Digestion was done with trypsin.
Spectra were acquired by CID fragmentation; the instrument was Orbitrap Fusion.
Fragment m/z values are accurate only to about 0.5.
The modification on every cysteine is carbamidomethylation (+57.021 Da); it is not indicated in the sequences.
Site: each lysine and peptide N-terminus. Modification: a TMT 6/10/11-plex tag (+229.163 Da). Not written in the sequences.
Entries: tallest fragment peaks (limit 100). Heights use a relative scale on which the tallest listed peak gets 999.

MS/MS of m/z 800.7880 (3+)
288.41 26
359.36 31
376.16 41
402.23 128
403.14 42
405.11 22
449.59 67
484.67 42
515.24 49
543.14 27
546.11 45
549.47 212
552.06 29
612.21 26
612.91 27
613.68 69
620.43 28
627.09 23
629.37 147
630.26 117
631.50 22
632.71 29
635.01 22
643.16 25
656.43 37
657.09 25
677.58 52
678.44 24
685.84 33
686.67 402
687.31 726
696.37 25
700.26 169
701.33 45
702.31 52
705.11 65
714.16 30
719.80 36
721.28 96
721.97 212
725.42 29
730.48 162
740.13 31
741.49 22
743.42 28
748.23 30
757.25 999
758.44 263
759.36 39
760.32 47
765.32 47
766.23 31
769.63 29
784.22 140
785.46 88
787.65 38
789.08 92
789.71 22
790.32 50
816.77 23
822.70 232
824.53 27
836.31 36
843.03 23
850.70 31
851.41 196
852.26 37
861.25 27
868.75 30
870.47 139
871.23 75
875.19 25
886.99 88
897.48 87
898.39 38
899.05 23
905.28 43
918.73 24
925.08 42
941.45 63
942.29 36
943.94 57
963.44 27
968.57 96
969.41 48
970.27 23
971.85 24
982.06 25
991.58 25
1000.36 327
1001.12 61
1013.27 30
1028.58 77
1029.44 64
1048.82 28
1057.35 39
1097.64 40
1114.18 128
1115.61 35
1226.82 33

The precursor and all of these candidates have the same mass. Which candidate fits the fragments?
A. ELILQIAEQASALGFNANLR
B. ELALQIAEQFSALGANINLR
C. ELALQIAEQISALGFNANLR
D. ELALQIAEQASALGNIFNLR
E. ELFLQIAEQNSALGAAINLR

Answer B: ELALQIAEQFSALGANINLR. Count of matched b and y ions: 6 for A, 16 for B, 9 for C, 10 for D and 9 for E.

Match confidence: secure, 99%
Peak annotations:
- 402.23: y3
- 629.37: y5
- 700.26: y6
- 757.25: y7
- 870.47: y8
- 941.45: y9
- 1028.58: y10
- 656.43: b4
- 897.48: b6
- 968.57: b7
- 1097.64: b8
- 549.47: b8++
- 687.31: b10++
- 730.48: b11++
- 822.70: b13++
- 851.41: b14++
- 886.99: b15++
- 1000.36: b17++
- 721.28: b11-H2O++
- 403.14: y3 M+1
- 701.33: y6 M+1
- 758.44: y7 M+1
- 898.39: b6 M+1
- 942.29: y9 M+1
- 969.41: b7 M+1
- 1029.44: y10 M+1